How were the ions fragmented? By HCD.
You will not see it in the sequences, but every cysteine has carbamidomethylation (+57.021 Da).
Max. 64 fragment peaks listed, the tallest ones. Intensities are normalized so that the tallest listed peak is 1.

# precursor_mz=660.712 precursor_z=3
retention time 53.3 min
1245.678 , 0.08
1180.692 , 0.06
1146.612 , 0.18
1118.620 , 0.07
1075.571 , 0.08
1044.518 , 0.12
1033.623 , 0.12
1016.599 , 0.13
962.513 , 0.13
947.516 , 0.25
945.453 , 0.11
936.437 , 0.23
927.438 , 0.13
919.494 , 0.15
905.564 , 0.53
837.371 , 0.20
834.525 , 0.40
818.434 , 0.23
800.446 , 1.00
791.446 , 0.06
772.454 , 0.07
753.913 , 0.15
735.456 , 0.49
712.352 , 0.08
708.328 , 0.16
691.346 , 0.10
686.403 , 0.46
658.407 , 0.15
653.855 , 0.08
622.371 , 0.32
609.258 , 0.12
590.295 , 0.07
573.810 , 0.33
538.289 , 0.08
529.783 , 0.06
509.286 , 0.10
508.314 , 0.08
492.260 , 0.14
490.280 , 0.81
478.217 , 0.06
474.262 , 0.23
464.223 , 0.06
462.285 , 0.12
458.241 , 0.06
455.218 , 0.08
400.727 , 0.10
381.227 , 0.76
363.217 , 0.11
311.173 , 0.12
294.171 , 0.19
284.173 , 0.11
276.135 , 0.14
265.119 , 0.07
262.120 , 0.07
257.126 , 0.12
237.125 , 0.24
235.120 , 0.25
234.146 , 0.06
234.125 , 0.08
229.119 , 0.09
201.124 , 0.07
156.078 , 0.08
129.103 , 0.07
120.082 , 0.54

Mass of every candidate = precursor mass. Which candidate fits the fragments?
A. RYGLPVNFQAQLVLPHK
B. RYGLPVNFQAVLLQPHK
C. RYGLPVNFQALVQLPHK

Option B. Matched b and y ions stand at 17 for A, 21 for B and 18 for C.

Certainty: firm, 99%
Matched peaks:
120.082	immonium F
129.103	y1-18
234.125	int. NF-28
235.120	int. PH
262.120	int. NF
276.135	int. FQ
284.173	y2
294.171	b5^2
311.173	int. PVN
363.217	y3-18
381.227	y3
400.727	b7^2
458.241	int. PVNF
462.285	a4
474.262	b8^2
490.280	b4
492.260	y4-17
509.286	y4
529.783	b9-17^2
538.289	b9^2
573.810	b10^2
622.371	y5
658.407	a6
686.403	b6
735.456	y6
772.454	a7
800.446	b7
834.525	y7
905.564	y8
947.516	b8
1016.599	y9-17
1033.623	y9
1075.571	b9
1118.620	a10
1146.612	b10
1180.692	y10
1245.678	b11